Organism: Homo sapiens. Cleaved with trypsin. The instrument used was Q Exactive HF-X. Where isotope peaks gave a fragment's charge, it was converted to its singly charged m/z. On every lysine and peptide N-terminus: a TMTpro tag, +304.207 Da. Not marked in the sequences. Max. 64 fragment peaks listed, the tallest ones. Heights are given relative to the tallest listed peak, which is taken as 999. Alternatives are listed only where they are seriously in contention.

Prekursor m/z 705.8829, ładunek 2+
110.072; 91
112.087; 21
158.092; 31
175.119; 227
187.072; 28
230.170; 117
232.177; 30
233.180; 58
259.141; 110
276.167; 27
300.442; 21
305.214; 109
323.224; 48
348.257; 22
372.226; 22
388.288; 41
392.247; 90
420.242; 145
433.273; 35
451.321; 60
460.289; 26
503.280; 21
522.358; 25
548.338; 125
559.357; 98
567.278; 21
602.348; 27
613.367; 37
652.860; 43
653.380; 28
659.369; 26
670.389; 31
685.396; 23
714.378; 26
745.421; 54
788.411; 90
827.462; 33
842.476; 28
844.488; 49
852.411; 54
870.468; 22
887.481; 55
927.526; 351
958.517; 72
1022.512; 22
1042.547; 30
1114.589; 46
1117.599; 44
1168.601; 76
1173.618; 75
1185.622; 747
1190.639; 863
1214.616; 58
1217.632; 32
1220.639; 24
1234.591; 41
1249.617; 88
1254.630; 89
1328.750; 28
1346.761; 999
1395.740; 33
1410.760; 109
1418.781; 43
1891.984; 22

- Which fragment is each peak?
  y1 +R (175.119) | y2 +T (276.167) | y4 +AI (460.289) | y5 +V (559.357) | y7 +GQ(deam) (745.421) | y8 +V (844.488) | b1 +D (420.242) | b2 +M(ox) (567.278) | b5 +VGQ(deam) (852.411) | b7 +VA (1022.512) | y1-17 (158.092) | y2-17 (259.141) | y3-17 (372.226) | y6-18 (670.389) | y8-17 (827.462) | y9-64 (927.526) | b2-64 (503.280) | b3-64 (602.348) | b4-64 (659.369) | b5-64 (788.411) | b6-64 (887.481) | b7-64 (958.517) | b8-18 (1117.599) | a1 (392.247) | prec (1410.760) | imm R-17 (112.087) | whole tag (305.214)

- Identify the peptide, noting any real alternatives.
  DM(ox)VGQ(deam)VAITR
Certainty: 0.95

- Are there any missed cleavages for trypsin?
  None present.

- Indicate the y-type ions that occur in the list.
  y1, y2, y4, y5, y7 and y8.

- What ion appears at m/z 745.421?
  The signal at m/z 745.421 corresponds to y7, namely the last 7 residues (GQVAITR), charge 1+.

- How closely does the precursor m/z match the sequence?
  A theoretical m/z of 705.8827 puts the error at +0.2 ppm.